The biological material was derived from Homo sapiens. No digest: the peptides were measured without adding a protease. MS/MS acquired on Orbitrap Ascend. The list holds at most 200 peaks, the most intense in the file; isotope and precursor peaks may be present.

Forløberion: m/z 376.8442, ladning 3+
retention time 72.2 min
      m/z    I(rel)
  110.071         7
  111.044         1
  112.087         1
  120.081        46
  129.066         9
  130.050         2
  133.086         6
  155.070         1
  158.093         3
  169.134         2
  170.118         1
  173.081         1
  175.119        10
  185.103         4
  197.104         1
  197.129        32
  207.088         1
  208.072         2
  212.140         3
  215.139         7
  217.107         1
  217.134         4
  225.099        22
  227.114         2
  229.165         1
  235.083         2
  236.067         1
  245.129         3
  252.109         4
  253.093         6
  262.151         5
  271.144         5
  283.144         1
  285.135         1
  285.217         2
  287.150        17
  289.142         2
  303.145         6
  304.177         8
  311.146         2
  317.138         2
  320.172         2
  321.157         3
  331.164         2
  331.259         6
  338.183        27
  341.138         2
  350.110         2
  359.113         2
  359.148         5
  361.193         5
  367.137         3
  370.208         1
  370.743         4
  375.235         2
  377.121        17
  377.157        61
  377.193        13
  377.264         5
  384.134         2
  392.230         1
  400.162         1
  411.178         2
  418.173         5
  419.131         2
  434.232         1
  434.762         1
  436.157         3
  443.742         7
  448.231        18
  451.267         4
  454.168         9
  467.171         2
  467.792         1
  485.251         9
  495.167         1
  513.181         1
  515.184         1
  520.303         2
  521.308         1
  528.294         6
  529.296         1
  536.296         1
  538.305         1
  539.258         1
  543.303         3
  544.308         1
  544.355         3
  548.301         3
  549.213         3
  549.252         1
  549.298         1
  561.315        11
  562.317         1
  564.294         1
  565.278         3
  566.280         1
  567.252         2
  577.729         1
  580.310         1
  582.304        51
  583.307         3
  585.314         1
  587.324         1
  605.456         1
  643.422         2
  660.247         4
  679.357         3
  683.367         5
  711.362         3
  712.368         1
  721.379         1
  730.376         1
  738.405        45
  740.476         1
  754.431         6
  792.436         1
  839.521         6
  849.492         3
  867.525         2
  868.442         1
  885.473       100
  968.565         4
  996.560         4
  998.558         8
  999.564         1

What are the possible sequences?
SHILEMDHF, very high, 99%

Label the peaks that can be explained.
110.071 -> immonium H, 120.081 -> immonium F, 197.104 -> a2, 207.088 -> b2-H2O, 217.134 -> b4-H2O²⁺, 225.099 -> b2, 285.135 -> y2-H2O, 303.145 -> y2, 320.172 -> b3-H2O, 338.183 -> b3, 384.134 -> internal MDH, 400.162 -> y3-H2O, 418.173 -> y3, 451.267 -> b4, 549.213 -> y4, 580.310 -> b5, 660.247 -> y5-H2O

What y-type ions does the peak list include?
y2, y3 and y4.

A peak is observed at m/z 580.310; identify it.
m/z 580.310: b5, the first 5 residues (SHILE), charge 1+.

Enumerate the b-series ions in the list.
b2, b3, b4 and b5.

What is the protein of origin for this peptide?
Cystathionine beta-synthase (CBS, P35520), residues 500 to 508.